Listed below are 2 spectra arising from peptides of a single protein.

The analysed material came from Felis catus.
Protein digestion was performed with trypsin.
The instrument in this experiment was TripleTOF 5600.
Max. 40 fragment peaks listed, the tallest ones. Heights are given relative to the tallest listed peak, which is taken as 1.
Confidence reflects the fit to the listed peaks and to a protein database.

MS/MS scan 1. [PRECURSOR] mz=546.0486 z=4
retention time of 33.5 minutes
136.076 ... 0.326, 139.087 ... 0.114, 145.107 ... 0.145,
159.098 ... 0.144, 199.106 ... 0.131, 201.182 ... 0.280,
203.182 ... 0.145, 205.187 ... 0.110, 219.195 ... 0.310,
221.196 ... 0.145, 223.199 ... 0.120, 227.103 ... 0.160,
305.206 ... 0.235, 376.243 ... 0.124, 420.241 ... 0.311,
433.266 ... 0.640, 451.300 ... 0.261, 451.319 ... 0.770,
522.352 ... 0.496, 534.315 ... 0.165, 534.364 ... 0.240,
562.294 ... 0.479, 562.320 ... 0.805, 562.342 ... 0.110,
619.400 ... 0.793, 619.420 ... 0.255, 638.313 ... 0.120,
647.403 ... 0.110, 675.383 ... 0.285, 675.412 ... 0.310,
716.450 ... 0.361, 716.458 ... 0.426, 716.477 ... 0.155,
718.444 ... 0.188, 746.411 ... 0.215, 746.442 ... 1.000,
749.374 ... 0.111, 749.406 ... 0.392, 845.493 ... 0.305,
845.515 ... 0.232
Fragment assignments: internal-PE-CO 199.106 | internal-PE 227.103 | b1 433.266 | y1 451.319 | y2 522.352 | a2 534.315 | b2 562.320 | y3 619.400 | a3 647.403 | y4 716.458 | b4 746.442 | b5 845.493
First choice: [+304.2054]-QELAVFC[+57.0215]SPEPPAK[+304.2054]
Probability: 99%

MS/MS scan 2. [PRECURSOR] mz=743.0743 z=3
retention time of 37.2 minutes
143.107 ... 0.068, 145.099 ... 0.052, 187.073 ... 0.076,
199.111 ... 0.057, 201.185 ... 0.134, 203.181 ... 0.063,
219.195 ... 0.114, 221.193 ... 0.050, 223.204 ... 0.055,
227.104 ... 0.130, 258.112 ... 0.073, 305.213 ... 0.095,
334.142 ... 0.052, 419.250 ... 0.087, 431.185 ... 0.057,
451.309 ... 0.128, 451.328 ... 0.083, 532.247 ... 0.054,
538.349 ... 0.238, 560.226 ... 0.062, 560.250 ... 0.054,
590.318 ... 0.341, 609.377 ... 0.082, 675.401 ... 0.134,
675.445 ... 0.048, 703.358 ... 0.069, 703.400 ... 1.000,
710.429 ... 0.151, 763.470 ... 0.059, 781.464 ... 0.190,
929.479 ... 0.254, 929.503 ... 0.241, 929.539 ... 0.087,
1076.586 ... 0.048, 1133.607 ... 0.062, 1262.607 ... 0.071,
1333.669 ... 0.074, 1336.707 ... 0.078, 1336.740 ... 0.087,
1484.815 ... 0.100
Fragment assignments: tag ion 305.213 | b1 419.250 | y1 451.309 | y2 538.349 | b3 590.318 | y3 609.377 | a4 675.401 | b4 703.400 | y4 710.429 | y5-H2O 763.470 | y5 781.464 | b6 929.503 | b7 1076.586 | b8 1133.607 | b9 1262.607 | b10 1333.669
First choice: [+304.2054]-NGNLPEFGEAIATASK[+304.2054]
Probability: 99%

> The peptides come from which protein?
Talin 1 (TLN1, A0ABI7X3Y4).